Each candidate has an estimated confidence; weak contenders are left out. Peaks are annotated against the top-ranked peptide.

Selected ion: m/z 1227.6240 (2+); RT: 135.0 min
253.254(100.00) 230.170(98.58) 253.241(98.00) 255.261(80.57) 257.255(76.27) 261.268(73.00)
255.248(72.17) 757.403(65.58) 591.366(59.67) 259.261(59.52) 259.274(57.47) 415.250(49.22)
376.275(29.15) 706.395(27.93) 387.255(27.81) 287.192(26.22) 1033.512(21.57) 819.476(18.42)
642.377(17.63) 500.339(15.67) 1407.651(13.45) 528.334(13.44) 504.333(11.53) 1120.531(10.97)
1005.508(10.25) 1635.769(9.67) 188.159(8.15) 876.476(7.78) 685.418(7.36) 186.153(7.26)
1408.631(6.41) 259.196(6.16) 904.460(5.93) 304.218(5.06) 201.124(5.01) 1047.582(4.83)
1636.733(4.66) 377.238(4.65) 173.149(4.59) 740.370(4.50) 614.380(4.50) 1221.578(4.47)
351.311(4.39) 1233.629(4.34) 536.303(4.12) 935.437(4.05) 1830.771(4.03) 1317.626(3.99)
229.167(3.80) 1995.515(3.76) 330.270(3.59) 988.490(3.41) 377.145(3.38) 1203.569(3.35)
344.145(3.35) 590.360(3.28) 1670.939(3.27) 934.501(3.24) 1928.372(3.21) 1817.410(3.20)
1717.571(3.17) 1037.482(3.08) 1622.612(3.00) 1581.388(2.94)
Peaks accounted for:
376.275: y1 +K[+229.1629]
504.333: y2 +Q
591.366: y3 +S
706.395: y4 +N[+0.9840]
819.476: y5 +I
934.501: y6 +D
1047.582: y7 +I
287.192: b1 +[+229.1629]-G
415.250: b2 +Q
528.334: b3 +L
642.377: b4 +N
757.403: b5 +D
1033.512: b7 +FE
1407.651: b11
1635.769: b13 +ID
740.370: b5-NH3
259.196: a1
387.255: a2
500.339: a3
614.380: a4
344.145: int(DID)
377.145: int(NDF)
230.170: cleaved tag
Peptide matches:
1) [+229.1629]-GQLNDFESTADIDIN[+0.9840]SQK[+229.1629]: 0.99
Modifications: a TMT 6/10/11-plex tag on the N-terminus, deamidation on N15 and a TMT 6/10/11-plex tag on K18
Calculated mass: 2453.2328 Da
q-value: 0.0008
Source protein: Vitellinogen open beta-sheet domain-containing protein (MGAL_10B011716, A0A8B6HL13)
Protein positions: 1879-1896
Organism: Mytilus galloprovincialis

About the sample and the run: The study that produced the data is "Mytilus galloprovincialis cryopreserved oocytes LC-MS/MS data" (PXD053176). Species: Mytilus galloprovincialis. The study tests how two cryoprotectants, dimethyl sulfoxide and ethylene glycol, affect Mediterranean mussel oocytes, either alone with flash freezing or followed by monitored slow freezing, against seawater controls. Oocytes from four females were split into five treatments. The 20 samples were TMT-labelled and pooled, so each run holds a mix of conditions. Sample details: material: oocytes; multiplexed conditions: seawater control, DMSO 1.5 M, ethylene glycol 1.5 M, each cryoprotectant with flash freezing or monitored slow freezing; fraction: 3. Proteolytic enzyme: trypsin. Data were collected on LTQ Orbitrap Elite.